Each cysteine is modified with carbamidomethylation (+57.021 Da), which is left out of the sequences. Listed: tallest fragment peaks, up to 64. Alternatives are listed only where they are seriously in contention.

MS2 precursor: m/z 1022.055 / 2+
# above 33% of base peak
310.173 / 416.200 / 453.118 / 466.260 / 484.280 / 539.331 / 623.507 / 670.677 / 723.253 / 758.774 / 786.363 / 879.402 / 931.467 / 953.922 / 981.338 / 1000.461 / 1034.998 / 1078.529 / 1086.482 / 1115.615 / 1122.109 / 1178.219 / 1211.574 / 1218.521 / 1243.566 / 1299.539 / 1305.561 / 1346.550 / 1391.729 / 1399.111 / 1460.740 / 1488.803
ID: (+42.01)-ALVSAAPYLALLGDSDPSLK
How sure: highly likely
Modifications: acetylation on the N-terminus | Chemical formula: C93H151N21O30 | Calculated mass: 2042.0936 Da | Matched intensity: 19% | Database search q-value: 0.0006 | Precursor neutral mass: 2042.095 Da
Interpreted peaks:
466.260  b5-H2O
484.280  b5
931.467  y9
1115.615  y11
1391.729  y13
1488.803  y14

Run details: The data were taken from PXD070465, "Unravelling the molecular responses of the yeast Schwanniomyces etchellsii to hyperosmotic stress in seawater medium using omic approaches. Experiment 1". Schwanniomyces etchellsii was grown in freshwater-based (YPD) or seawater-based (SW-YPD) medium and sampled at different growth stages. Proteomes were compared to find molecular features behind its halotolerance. Protease for the digest: trypsin. The mass spectrometer was TripleTOF 6600+.